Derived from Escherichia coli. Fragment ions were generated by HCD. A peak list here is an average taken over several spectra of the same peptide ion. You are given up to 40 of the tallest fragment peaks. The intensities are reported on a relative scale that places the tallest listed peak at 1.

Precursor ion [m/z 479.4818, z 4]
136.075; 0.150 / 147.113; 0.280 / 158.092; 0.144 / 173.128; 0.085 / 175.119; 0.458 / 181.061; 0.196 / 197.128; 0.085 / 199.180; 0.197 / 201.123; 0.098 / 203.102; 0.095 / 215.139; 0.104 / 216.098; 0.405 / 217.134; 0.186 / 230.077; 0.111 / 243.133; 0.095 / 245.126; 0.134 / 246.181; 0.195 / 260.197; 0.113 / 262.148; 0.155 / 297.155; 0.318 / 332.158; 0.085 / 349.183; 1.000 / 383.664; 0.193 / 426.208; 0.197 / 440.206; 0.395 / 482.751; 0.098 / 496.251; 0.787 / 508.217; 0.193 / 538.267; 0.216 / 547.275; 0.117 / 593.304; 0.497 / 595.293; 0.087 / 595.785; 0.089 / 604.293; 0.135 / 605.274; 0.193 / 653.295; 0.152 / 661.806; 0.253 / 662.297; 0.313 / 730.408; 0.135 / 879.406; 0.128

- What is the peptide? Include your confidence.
    DNNHRELLTNDPFSSR: confident, 99%

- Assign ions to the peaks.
  - y3, 349.183
- y4, 496.251
- y5, 593.304
- y1, 175.119
- int. TN, 216.098
- b7(2+), 440.206
- y5(2+), 297.155
- b11(2+) iso1, 662.297
- b11(2+), 661.806
- b9-H2O(2+), 538.267
- b6(2+), 383.664
- y2, 262.148
- b11-NH3(2+), 653.295
- y1-NH3, 158.092
- b10(2+), 604.293
- y2-NH3, 245.126
- b7, 879.406
- b9(2+), 547.275
- b2, 230.077
- int. LT, 215.139
- int. EL, 243.133
- b10-NH3(2+), 595.785
- b10-H2O(2+), 595.293
- y3-NH3, 332.158
- int. LT-H2O, 197.128